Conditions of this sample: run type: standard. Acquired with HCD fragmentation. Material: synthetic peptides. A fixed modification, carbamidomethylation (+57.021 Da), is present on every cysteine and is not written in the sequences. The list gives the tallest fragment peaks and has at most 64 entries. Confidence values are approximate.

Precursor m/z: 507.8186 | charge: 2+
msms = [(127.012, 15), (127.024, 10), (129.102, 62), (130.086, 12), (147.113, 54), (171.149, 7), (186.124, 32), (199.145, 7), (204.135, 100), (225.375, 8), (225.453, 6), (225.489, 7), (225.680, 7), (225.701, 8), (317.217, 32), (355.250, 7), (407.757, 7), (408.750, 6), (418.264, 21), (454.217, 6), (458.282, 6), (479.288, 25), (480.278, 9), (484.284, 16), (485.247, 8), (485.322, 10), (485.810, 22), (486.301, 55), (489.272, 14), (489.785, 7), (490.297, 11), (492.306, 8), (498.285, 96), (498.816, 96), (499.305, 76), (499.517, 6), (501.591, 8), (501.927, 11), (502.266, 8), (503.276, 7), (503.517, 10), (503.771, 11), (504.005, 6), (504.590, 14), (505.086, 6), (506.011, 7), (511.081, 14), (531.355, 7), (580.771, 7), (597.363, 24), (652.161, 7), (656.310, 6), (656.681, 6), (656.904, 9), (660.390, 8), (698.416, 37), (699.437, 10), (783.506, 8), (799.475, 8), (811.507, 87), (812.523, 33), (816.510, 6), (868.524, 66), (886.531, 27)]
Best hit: VVREITLGK
Confidence in the match: almost certain
Mods: none
Formula: C45H83N13O13
Intensity explained: 58%
Bond coverage: 8 of 8
Assignments: 129.102 [y1-H2O], 130.086 [y1-NH3], 147.113 [y1], 171.149 [a2], 186.124 [y2-H2O], 199.145 [b2], 204.135 [y2], 317.217 [y3], 355.250 [b3], 408.750 [y7++], 418.264 [y4], 458.282 [y8++], 484.284 [b4], 498.816 [prec-H2O++], 499.305 [prec-NH3++], 531.355 [y5], 597.363 [b5], 660.390 [y6], 698.416 [b6], 783.506 [a7], 799.475 [y7-NH3], 811.507 [b7], 868.524 [b8]